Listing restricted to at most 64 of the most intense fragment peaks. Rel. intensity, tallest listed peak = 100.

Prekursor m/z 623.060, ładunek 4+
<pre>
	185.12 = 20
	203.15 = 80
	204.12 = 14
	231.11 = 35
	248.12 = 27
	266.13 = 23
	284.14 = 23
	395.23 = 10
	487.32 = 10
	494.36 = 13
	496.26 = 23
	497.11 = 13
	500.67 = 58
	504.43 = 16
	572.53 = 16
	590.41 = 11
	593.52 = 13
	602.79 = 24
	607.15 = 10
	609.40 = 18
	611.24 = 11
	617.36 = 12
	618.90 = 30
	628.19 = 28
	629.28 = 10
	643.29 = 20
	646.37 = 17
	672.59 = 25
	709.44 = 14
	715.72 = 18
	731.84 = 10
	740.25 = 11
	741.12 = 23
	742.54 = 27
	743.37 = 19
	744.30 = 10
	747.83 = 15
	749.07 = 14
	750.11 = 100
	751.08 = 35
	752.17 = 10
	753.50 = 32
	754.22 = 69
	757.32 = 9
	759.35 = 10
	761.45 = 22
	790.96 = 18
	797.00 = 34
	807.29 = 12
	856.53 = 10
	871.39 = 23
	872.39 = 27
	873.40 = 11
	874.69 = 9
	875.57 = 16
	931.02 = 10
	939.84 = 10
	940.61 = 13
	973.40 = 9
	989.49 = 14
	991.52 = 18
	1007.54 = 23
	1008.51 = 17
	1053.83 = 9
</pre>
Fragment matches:
203.15: a2
231.11: b2
266.13: y2-H2O
284.14: y2
395.23: y3-H2O
496.26: b8++
500.67: y12+++
504.43: y8++
572.53: y9++
609.40: b10++
611.24: b5
618.90: parent-H2O++++
643.29: y5
740.25: b6
750.11: y12++
797.00: y19+++
871.39: y7
874.69: b14++
875.57: y14++
973.40: b8-H2O
989.49: y8-H2O
991.52: b8
1007.54: y8
1008.51: y8 13C
Top candidate: TEDEK[+8.0142]EK[+8.0142]DPEEK[+8.0142]K[+8.0142]EVTEEEK[+8.0142], probability 0.99
Monoisotopic mass: 2488.2101 Da; Matched intensity: 48%; Source protein: Histone deacetylase 1 (HDAC1, Q13547); Measured neutral mass: 2488.211 Da

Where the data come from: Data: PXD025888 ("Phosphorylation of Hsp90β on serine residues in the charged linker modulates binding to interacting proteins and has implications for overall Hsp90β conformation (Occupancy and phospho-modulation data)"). Source organism: Homo sapiens. Acquired on Orbitrap Fusion. Fragment tolerance: 0.5 m/z.